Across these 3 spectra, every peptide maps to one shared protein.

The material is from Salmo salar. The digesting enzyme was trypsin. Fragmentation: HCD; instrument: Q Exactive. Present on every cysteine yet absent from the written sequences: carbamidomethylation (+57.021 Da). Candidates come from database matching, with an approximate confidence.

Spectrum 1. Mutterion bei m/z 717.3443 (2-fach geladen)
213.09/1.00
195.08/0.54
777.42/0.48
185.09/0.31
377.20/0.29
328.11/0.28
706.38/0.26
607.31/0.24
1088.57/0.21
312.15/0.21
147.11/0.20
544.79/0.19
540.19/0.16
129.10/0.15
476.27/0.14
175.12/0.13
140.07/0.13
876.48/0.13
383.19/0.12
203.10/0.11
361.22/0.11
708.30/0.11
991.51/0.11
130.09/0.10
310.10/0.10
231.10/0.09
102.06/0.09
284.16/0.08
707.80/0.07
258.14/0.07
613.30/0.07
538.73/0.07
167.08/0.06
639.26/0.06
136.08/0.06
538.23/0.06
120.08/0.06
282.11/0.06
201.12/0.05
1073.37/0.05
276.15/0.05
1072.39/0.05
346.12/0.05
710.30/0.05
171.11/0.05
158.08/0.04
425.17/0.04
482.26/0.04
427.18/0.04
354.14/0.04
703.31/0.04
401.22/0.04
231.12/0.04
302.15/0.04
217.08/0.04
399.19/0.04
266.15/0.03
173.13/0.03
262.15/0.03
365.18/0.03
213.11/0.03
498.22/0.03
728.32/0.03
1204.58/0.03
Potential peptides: {"ETDPDVAVMVTEK": "99%"}
Identified fragments:
147.11: y_1
276.15: y_2
377.20: y_3
476.27: y_4
607.31: y_5
706.38: y_6
777.42: y_7
876.48: y_8
991.51: y_9
1088.57: y_10
544.79: y_10++
231.10: b_2
346.12: b_3
129.10: y_1-H2O
130.09: y_1-NH3
258.14: y_2-H2O
213.09: b_2-H2O
328.11: b_3-H2O
425.17: b_4-H2O
540.19: b_5-H2O
639.26: b_6-H2O
710.30: b_7-H2O
102.06: a_1
203.10: a_2
171.11: int(VA)
173.13: int(VT-CO)
201.12: int(VT)
217.08: int(TD)
231.12: int(VM)
302.15: int(AVM)
312.15: int(PDV)
383.19: int(PDVA)
401.22: int(VAVM)
427.18: int(DPDV)
482.26: int(PDVAV)
613.30: int(PDVAVM)

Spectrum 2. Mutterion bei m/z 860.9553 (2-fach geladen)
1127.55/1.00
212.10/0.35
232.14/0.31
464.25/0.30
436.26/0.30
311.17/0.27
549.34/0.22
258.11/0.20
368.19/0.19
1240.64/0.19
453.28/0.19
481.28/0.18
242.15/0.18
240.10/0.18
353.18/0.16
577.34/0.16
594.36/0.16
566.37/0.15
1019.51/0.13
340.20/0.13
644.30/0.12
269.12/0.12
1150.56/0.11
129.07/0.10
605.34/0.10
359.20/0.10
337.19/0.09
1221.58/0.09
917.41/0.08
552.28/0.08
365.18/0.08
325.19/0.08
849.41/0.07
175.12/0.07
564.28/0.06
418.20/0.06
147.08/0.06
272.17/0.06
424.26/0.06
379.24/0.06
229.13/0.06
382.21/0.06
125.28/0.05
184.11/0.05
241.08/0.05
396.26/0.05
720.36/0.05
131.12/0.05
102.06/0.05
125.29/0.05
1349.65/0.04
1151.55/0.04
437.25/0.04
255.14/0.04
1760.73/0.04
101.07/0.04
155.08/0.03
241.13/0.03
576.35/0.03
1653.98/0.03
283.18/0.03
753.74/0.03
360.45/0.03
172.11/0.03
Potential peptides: {"LGPNVLPICLPEADGR": "99%"}
Identified fragments:
175.12: y_1
232.14: y_2
418.20: y_4
644.30: y_6
917.41: y_8
1127.55: y_10
564.28: y_10++
1240.64: y_11
382.21: b_4
481.28: b_5
594.36: b_6
365.18: b_4-NH3
464.25: b_5-NH3
576.35: b_6-H2O
577.34: b_6-NH3
453.28: a_5
566.37: a_6
269.12: int(GPN)
311.17: int(PNV)
368.19: int(GPNV)
424.26: int(PNVL)
102.06: imm(E)
Probable second peptide in the scan: EQLQAMGLEDVFSPR, charge 2, m/z 860.42; its peaks: b_2 258.11, y_2 272.17, y_3 359.20, y_5 605.34, y_6 720.36, y_7 849.41, y_9 1019.51, y_10 1150.56, y_12 1349.65

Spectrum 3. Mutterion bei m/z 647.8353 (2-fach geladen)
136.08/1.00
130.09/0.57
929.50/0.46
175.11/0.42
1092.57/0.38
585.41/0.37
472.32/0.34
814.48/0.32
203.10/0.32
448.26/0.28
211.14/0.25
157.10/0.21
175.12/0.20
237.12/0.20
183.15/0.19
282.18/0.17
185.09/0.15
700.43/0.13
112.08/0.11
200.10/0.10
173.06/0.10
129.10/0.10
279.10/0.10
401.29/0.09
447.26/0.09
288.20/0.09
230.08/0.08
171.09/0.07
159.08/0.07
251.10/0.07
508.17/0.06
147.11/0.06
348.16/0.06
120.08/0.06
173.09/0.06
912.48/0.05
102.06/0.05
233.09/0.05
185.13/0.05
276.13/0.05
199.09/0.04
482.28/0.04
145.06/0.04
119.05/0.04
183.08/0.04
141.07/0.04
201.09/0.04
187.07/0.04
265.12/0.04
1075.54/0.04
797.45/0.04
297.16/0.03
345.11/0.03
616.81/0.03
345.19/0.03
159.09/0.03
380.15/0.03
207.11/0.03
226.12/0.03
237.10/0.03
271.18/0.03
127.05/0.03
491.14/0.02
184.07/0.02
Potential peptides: {"TTYDNDIALIR": "99%"}
Identified fragments:
175.12: y_1
288.20: y_2
401.29: y_3
472.32: y_4
585.41: y_5
700.43: y_6
814.48: y_7
929.50: y_8
1092.57: y_9
203.10: b_2
271.18: y_2-NH3
797.45: y_7-NH3
912.48: y_8-NH3
1075.54: y_9-NH3
185.09: b_2-H2O
348.16: b_3-H2O
175.11: a_2
185.13: int(IA)
230.08: int(DN)
237.12: int(TY-CO)
251.10: int(YD-CO)
265.12: int(TY)
279.10: int(YD)
345.11: int(DND)
380.15: int(TYD)
508.17: int(YDND)
136.08: imm(Y)

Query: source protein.
Mannan-binding lectin serine protease 2 (LOC106597909, A0A1S3QWE3).

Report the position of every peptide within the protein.
ETDPDVAVMVTEK (495-507), TTYDNDIALIR (524-534), LGPNVLPICLPEADGR (541-556).

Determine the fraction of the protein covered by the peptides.
Of the 696 residues in the protein, the peptides cover 40, or 6%.